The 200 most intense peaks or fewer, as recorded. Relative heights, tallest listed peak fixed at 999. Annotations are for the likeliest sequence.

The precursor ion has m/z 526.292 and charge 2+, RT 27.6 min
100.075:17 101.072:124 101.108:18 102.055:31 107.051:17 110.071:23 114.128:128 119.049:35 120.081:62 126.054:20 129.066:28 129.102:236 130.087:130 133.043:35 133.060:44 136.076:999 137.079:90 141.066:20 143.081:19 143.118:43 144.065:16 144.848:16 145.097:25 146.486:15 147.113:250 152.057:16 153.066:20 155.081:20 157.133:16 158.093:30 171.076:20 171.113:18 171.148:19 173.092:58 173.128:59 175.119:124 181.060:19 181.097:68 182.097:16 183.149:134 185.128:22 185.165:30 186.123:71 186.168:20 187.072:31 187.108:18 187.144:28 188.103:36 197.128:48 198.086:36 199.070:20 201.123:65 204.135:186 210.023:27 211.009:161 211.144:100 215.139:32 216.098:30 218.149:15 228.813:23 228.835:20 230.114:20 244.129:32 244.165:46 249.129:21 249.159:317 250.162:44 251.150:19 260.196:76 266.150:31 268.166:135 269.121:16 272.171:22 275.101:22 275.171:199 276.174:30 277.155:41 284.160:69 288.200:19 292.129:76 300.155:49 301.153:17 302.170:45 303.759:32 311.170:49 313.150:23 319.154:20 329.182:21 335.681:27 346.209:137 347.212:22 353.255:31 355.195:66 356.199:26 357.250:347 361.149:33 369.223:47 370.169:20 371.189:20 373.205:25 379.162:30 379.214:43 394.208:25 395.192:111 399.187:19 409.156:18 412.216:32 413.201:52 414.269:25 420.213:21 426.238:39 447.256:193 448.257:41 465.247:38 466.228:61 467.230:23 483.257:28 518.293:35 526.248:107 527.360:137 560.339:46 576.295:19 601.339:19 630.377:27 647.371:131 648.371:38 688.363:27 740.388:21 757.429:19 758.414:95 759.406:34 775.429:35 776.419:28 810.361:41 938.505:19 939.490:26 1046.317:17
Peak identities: 147.113 = y(1), 204.135 = y(2), 275.171 = y(3), 346.209 = y(4), 447.256 = y(5), 560.339 = y(6), 647.371 = y(7), 775.429 = y(8), 277.155 = b(2), 129.102 = y(1)-H2O, 130.087 = y(1)-NH3, 186.123 = y(2)-H2O, 187.108 = y(2)-NH3, 329.182 = y(4)-NH3, 379.214 = y(8)-H2O++, 688.363 = b(6)-H2O, 759.406 = b(7)-H2O, 249.159 = a(2), 129.066 = int AG, 143.081 = int AA, 145.097 = int TA-CO, 155.081 = int TA-H2O, 173.092 = int TA, 173.128 = int SI-CO, 187.144 = int IT-CO, 188.103 = int QS-CO, 197.128 = int IT-H2O, 198.086 = int QS-H2O, 201.123 = int SI, 215.139 = int IT, 216.098 = int QS, 244.129 = int TAA, 284.160 = int SIT-H2O, 292.129 = int YQ, 301.153 = int TAAG, 302.170 = int SIT, 361.149 = int YQS-H2O, 373.205 = int SITA, 379.162 = int YQS, 101.072 = imm. Q, 101.108 = imm. K, 136.076 = imm. Y, 137.079 = imm. Y isotope, 250.162 = a(2) isotope, 276.174 = y(3) isotope, 347.212 = y(4) isotope, 448.257 = y(5) isotope, 648.371 = y(7) isotope
Candidate: IYQSITAAGK (secure)
Molecular formula: C47H78N12O15
Share of listed intensity explained: 53%
Backbone bonds with an ion: 8 of 9
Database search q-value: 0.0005
Residues whose order the peaks leave open: I1-Y2

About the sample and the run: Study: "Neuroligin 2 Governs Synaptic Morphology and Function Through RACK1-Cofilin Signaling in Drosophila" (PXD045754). In terms of species, the sample is from Drosophila melanogaster. Sample details: extract: affinity pull-down. The peptides result from digestion with trypsin. Spectra were acquired by HCD fragmentation; the instrument was Q Exactive.